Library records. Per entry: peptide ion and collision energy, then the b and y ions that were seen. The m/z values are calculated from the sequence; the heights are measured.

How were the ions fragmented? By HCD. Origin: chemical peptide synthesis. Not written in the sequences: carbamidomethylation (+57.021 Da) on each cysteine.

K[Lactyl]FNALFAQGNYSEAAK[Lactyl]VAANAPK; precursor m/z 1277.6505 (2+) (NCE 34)
```
147.113 | 0.198 y1
244.166 | 0.736 y2
315.203 | 0.308 y3
348.192 | 0.657 b2
429.246 | 0.365 y4
462.235 | 0.917 b3
500.283 | 0.356 y5
533.272 | 1.000 b4
571.314 | 0.602 y11++
571.320 | 0.602 y6
670.388 | 0.333 y7
1228.653 | 0.269 y12
1562.781 | 0.381 y15
1908.945 | 0.210 y18
```

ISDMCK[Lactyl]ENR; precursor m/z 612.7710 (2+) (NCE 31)
```
175.119 | 0.346 y1
201.123 | 0.841 b2
289.162 | 0.555 y2
309.664 | 0.002 y4++
316.150 | 1.000 b3
418.204 | 0.603 y3
447.191 | 0.042 b4
468.694 | 0.021 b7++
618.321 | 0.870 y4
778.351 | 0.007 y5
1111.451 | 0.002 y8
```

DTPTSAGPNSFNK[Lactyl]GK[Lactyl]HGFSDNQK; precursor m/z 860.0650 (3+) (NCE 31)
```
147.113 | 0.434 y1
217.082 | 0.547 b2
275.171 | 0.133 y2
314.135 | 0.137 b3
389.214 | 1.000 y3
415.182 | 0.339 b4
466.715 | 0.209 y8++
502.214 | 0.161 b5
504.241 | 0.086 y4
573.251 | 0.193 b6
591.273 | 0.208 y5
630.273 | 0.094 b7
695.341 | 0.197 y11++
738.342 | 0.191 y6
752.363 | 0.148 y12++
795.363 | 0.729 y7
823.886 | 0.200 b15++
825.897 | 0.121 y13++
926.435 | 0.161 y15++
932.422 | 0.504 y8
974.961 | 0.367 y16++
994.461 | 0.087 b18++
1003.472 | 0.812 y17++
1038.990 | 0.171 y18++
1082.506 | 0.199 y19++
1132.538 | 0.240 y9
1133.030 | 0.377 y20++
1152.512 | 0.031 b21++
1189.560 | 0.264 y10
1389.676 | 0.047 y11
1503.719 | 0.081 y12
1737.819 | 0.071 y14
```

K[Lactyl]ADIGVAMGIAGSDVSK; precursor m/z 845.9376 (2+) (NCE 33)
```
147.113 | 0.142 y1
234.145 | 0.120 y2
272.160 | 0.479 b2
333.213 | 0.051 y3
387.187 | 1.000 b3
448.240 | 0.048 y4
500.271 | 0.033 b4
535.272 | 0.074 y5
557.293 | 0.080 b5
592.294 | 0.251 y6
656.361 | 0.052 b6
663.331 | 0.284 y7
727.398 | 0.021 b7
776.415 | 0.055 y8
833.436 | 0.222 y9
858.439 | 0.021 b8
964.477 | 0.124 y10
1035.514 | 0.229 y11
1134.582 | 0.052 y12
1191.604 | 0.245 y13
1243.635 | 0.206 b13
```

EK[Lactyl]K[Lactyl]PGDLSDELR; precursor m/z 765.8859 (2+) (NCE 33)
```
175.119 | 0.119 y1
288.203 | 0.095 y2
330.166 | 0.110 b2
417.246 | 0.070 y3
501.249 | 0.083 y9++
530.282 | 0.128 b3
532.273 | 0.018 y4
601.307 | 0.052 y10++
619.305 | 0.043 y5
732.389 | 0.153 y6
847.416 | 0.046 y7
904.437 | 0.101 y8
1001.490 | 1.000 y9
1201.606 | 0.134 y10
```

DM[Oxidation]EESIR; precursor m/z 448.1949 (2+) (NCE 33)
```
175.119 | 0.751 y1
263.070 | 0.170 b2
288.203 | 0.163 y2
375.235 | 0.486 y3
392.112 | 0.032 b3
504.278 | 0.580 y4
633.320 | 1.000 y5
```

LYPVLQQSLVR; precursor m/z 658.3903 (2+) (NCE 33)
```
175.119 | 0.171 y1
274.187 | 0.031 y2
277.155 | 0.128 b2
374.207 | 0.014 b3
387.271 | 0.019 y3
422.256 | 0.025 y7++
474.303 | 0.118 y4
520.317 | 0.454 y9++
601.848 | 0.028 y10++
602.362 | 0.193 y5
730.421 | 0.403 y6
843.505 | 1.000 y7
942.573 | 0.264 y8
1039.626 | 0.847 y9
```